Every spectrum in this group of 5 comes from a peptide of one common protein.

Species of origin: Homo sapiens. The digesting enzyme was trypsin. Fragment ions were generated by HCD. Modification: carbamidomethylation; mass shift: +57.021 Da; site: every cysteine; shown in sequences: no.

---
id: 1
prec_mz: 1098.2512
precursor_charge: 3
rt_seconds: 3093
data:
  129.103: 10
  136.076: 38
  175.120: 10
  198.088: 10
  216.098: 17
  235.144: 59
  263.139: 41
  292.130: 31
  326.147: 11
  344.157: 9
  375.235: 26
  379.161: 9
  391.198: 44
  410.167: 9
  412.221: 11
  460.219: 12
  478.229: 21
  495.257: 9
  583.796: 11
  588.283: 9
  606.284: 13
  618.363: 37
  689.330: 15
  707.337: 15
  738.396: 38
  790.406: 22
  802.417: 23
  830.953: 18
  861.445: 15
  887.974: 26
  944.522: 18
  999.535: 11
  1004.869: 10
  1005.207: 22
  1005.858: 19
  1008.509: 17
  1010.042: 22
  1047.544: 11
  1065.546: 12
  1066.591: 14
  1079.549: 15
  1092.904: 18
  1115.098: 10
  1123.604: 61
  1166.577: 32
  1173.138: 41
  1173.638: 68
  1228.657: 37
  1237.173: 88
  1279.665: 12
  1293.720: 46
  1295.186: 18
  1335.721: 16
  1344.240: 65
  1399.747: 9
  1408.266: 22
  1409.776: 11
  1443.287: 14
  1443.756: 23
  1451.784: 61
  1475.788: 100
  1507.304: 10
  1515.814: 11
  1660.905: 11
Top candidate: VYQSQTIQVNLMLNGKPVISAFAGDKDVTR
Match probability: 99%
Peak identities:
136.076 → imm Y
175.120 → y1+
198.088 → int. QS-H2O
216.098 → int. QS
235.144 → a2+
263.139 → b2+
292.130 → int. YQ
326.147 → int. QSQ-H2O
344.157 → int. QSQ
375.235 → y3+
379.161 → int. YQS
391.198 → b3+
460.219 → b4-H2O+
478.229 → b4+
583.796 → y11++
588.283 → b5-H2O+
606.284 → b5+
618.363 → y5+
689.330 → b6-H2O+
707.337 → b6+
738.396 → y14++
790.406 → y7+
802.417 → b7-H2O+
830.953 → y16++
861.445 → y8+
887.974 → y17++
944.522 → y18++
1008.509 → y9+
1010.042 → y19++
1047.544 → b9+
1066.591 → y20++
1079.549 → y10+
1115.098 → y21-NH3++
1123.604 → y21++
1166.577 → y11+
1173.138 → y22++
1173.638 → y22++ isotope
1228.657 → y23-NH3++
1237.173 → y23++
1279.665 → y12+
1293.720 → y24++
1335.721 → y25-NH3++
1344.240 → y25++
1399.747 → y26-NH3++
1408.266 → y26++
1443.287 → y27-NH3++
1451.784 → y27++
1475.788 → y14+
1507.304 → y28-NH3++
1515.814 → y28++
1660.905 → y16+

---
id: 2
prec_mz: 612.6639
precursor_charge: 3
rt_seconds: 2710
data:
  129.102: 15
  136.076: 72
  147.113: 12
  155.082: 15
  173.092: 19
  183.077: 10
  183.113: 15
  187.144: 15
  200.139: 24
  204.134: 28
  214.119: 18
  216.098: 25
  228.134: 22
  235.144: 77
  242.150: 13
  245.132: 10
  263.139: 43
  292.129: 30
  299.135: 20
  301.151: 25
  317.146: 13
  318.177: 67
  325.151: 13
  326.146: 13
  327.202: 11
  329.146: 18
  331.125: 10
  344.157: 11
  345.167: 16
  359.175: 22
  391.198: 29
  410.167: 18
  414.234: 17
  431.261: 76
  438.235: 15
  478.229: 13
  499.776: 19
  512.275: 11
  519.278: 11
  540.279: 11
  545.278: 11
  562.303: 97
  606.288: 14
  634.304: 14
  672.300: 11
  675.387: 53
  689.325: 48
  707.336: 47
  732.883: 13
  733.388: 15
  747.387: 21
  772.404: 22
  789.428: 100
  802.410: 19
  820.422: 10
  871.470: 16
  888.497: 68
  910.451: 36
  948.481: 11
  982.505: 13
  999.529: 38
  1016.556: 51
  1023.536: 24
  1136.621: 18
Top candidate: VYQSQTIQVNLMLNGK
Match probability: 99%
Peak identities:
129.102 → y1-H2O+
136.076 → imm Y
147.113 → y1+
200.139 → int. QV-CO
204.134 → y2+
214.119 → int. VN
216.098 → int. QS
228.134 → int. QV
235.144 → a2+
242.150 → int. IQ
245.132 → int. LM
263.139 → b2+
292.129 → int. YQ
299.135 → int. SQT-H2O
301.151 → y3-NH3+
317.146 → int. SQT
318.177 → y3+
326.146 → int. QSQ-H2O
327.202 → int. VNL
344.157 → int. QSQ
359.175 → int. NLM
391.198 → b3+
414.234 → y4-NH3+
431.261 → y4+
478.229 → b4+
545.278 → y5-NH3+
562.303 → y5+
606.288 → b5+
675.387 → y6+
689.325 → b6-H2O+
707.336 → b6+
772.404 → y7-NH3+
789.428 → y7+
802.410 → b7-H2O+
820.422 → b7+
871.470 → y8-NH3+
888.497 → y8+
948.481 → b8+
999.529 → y9-NH3+
1016.556 → y9+

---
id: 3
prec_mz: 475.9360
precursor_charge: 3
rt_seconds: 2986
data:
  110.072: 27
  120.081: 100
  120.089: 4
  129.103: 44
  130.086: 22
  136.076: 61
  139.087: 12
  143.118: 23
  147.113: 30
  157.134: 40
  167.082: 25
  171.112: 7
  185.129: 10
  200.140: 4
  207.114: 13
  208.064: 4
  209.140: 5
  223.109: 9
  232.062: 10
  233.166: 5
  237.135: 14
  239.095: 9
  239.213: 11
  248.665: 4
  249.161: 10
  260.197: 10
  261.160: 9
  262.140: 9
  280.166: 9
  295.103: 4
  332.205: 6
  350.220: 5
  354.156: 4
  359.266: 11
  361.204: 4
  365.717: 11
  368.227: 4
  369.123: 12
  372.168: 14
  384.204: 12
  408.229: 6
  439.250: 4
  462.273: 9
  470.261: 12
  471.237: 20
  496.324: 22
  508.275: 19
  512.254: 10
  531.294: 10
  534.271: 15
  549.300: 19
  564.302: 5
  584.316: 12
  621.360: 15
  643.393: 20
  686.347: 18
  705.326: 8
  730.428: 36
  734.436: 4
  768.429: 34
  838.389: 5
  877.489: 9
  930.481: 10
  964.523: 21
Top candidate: KGIYSFSFHVIK
Match probability: 99%
Peak identities:
110.072 → imm H
120.081 → imm F
129.103 → y1-H2O+
130.086 → y1-NH3+
136.076 → imm Y
143.118 → int. GI-CO
147.113 → y1+
171.112 → int. GI
209.140 → int. HV-CO
237.135 → int. HV
248.665 → y4++
260.197 → y2+
350.220 → int. HVI
354.156 → int. SFH-H2O
359.266 → y3+
365.717 → y6++
372.168 → int. SFH
384.204 → int. FHV
439.250 → y7++
462.273 → b4+
470.261 → precursor-NH3+++
471.237 → int. SFHV
496.324 → y4+
531.294 → b5-H2O+
534.271 → b9++
549.300 → b5+
564.302 → y9++
643.393 → y5+
730.428 → y6+
877.489 → y7+
930.481 → b8+
964.523 → y8+

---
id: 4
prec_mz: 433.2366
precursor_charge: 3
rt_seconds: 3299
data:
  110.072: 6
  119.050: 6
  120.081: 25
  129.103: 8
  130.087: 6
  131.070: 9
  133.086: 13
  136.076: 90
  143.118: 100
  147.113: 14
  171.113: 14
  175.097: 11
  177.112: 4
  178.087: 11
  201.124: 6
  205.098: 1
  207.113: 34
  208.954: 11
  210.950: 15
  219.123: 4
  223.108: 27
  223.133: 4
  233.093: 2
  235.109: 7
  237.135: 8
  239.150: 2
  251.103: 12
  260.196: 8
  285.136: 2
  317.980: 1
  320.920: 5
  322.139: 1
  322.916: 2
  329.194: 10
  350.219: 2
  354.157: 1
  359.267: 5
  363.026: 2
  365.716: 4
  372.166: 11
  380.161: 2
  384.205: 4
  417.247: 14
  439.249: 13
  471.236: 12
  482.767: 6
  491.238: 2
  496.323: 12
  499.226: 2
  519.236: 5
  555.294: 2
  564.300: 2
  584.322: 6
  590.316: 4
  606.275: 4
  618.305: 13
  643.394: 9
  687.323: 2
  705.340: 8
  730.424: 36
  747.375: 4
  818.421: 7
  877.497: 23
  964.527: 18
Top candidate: GIYSFSFHVIK
Match probability: 99%
Peak identities:
110.072 → imm H
120.081 → imm F
129.103 → y1-H2O+
130.087 → y1-NH3+
136.076 → imm Y
143.118 → a2+
147.113 → y1+
171.113 → b2+
207.113 → int. SF-CO
223.108 → int. YS-CO
233.093 → int. YS-H2O
235.109 → int. SF
237.135 → int. HV
251.103 → int. YS
260.196 → y2+
285.136 → int. FH
322.139 → int. SFS
350.219 → int. HVI
354.157 → int. SFH-H2O
359.267 → y3+
365.716 → y6++
372.166 → int. SFH
384.205 → int. FHV
439.249 → y7++
471.236 → int. SFHV
482.767 → y8++
496.323 → y4+
519.236 → int. FSFH
555.294 → y9-H2O++
564.300 → y9++
643.394 → y5+
730.424 → y6+
877.497 → y7+
964.527 → y8+

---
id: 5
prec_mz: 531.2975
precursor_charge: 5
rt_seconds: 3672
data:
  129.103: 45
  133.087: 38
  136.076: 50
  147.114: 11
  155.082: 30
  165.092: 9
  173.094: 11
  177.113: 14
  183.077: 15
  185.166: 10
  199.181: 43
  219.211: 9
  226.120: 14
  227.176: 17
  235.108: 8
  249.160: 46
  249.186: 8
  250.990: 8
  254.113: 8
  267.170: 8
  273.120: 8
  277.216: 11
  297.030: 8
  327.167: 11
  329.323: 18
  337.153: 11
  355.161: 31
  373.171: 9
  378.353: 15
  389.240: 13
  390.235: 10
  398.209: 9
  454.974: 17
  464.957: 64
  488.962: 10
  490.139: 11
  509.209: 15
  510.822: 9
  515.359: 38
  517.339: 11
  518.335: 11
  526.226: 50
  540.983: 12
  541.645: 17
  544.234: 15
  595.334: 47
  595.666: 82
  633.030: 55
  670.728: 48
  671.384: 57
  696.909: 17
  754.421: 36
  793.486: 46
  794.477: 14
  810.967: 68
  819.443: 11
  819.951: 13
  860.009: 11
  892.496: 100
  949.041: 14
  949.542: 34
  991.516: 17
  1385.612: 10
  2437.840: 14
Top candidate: EAATNGVLLYLDKEDKVYLKLEK
Match probability: 99%
Peak identities:
129.103 → y1-H2O+
136.076 → imm Y
147.114 → y1+
173.094 → a2+
183.077 → b2-H2O+
199.181 → int. LL-CO
227.176 → int. LL
254.113 → b3-H2O+
273.120 → int. TNG
355.161 → b4-H2O+
373.171 → b4+
389.240 → y3+
510.822 → y8++
517.339 → y4+
518.335 → int. YLKL
526.226 → b6-H2O+
540.983 → y13+++
544.234 → b6+
595.334 → y14+++
595.666 → y14+++ isotope
633.030 → y15+++
670.728 → y16+++
696.909 → y11++
754.421 → y12++
793.486 → y6+
810.967 → y13++
892.496 → y14++
949.041 → y15++

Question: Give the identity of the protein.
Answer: Cerebellin-4 (CBLN4, Q9NTU7).

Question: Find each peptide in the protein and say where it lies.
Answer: KGIYSFSFHVIK (117-128), GIYSFSFHVIK (118-128), VYQSQTIQVNLMLNGK (129-144), VYQSQTIQVNLMLNGKPVISAFAGDKDVTR (129-158), EAATNGVLLYLDKEDKVYLKLEK (159-181).

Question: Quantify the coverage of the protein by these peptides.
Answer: A total of 65 of 201 residues (32%).